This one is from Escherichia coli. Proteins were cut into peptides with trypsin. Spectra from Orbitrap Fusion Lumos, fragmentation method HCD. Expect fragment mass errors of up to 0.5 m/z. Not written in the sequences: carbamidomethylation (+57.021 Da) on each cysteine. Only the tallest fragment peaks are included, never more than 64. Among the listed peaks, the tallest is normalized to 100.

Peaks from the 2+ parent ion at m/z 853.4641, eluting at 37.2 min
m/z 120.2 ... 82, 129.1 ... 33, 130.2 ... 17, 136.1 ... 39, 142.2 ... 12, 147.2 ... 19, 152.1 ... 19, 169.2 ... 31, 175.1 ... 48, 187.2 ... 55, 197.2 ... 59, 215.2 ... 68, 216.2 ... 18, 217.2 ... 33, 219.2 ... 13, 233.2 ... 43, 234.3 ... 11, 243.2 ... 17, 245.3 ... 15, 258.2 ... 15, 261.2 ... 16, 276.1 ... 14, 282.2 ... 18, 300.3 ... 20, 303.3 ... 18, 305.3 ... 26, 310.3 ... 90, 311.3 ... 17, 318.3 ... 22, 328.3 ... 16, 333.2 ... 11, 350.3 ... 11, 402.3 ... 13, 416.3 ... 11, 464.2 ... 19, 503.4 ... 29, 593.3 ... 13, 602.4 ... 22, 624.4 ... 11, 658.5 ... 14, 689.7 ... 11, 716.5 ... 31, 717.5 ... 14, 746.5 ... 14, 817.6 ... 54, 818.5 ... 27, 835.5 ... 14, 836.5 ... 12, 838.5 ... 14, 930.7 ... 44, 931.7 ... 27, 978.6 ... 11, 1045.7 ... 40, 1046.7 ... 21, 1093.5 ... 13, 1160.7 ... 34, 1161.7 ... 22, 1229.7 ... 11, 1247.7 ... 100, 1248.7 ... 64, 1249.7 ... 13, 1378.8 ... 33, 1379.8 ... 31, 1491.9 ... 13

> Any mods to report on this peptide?
None to report.

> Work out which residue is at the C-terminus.
Arginine, R.

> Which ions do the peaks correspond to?
175.1 y1 +R; 303.3 y2 +K; 402.3 y3 +V; 503.4 y4 +T; 602.4 y5 +V; 716.5 y6 +N; 817.6 y7 +T; 930.7 y8 +L; 1045.7 y9 +D; 1160.7 y10 +D; 1247.7 y11 +S; 624.4 y11 2+; 1378.8 y12 +M; 1491.9 y13 +L; 746.5 y13 2+; 215.2 b2 +LT; 328.3 b3 +L; 1229.7 y11-H2O; 197.2 b2-H2O; 310.3 b3-H2O; 187.2 a2; 300.3 a3; 717.5 y6 isotope; 818.5 y7 isotope; 931.7 y8 isotope; 1046.7 y9 isotope; 1161.7 y10 isotope; 1248.7 y11 isotope; 1379.8 y12 isotope

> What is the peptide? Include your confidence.
LTLMSDDLTNVTVKR
How sure: 0.99
Next best: none close

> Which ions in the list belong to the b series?
b2 and b3.

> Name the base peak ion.
At m/z 1247.7 the ion is y11, which denotes the last 11 residues (SDDLTNVTVKR), charge 1+.

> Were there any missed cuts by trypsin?
Missed cleavages: 1; C-terminal to K14.